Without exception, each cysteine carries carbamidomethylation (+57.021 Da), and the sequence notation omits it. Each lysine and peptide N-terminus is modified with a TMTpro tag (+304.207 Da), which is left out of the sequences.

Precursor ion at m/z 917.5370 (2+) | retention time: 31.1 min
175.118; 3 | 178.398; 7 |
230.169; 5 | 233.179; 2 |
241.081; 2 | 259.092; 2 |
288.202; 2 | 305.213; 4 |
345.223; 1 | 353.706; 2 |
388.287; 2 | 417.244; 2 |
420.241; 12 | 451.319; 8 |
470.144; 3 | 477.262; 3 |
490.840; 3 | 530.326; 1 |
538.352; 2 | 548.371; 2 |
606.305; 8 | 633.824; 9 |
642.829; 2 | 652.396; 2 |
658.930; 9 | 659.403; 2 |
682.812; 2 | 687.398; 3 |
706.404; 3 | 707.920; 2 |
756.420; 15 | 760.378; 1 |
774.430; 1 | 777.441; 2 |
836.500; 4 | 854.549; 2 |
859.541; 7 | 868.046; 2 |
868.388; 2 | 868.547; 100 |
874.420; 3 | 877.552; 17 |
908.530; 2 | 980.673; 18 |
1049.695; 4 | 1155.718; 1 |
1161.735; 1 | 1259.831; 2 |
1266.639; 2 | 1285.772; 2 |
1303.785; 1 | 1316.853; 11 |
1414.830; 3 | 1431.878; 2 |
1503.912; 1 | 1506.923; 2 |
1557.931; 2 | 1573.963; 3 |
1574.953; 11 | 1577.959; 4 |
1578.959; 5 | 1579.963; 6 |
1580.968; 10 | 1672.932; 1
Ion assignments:
| m/z | ion |
|---|---|
| 451.32 | y1 |
| 980.67 | y3 |
| 1414.83 | y7 |
| 707.92 | y7(2+) |
| 420.24 | b1 |
| 477.26 | b2 |
| 687.40 | b4 |
| 1049.70 | y4-H3PO4 |
| 1259.83 | y6-H3PO4 |
| 1316.85 | y7-H3PO4 |
| 658.93 | y7-H3PO4(2+) |
| 756.42 | b5-H3PO4 |
| 1285.77 | b7-H3PO4 |
| 659.40 | a4 |
| 868.55 | p-H3PO4(2+) |
| 908.53 | p-H2O(2+) |
| 305.21 | whole tag |
Peptide candidates:
#1 DGPIS(+79.97)PKK [very high]
Chemical formula: C61[13C]21H140N13[15N]6O24P
Explained intensity: 55%
Backbone bonds with an ion: 5 of 7
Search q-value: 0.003
Protein match: PH-interacting protein (PHIP, Q8WWQ0)
Precursor neutral mass: 1833.059 Da

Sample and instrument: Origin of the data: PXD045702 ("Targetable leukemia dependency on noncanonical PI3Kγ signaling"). Taxon: Homo sapiens. Sample conditions: extract: phosphopeptide enrichment (Fe-NTA). Digestion: trypsin. MS/MS on Orbitrap Fusion Lumos, fragmentation by HCD.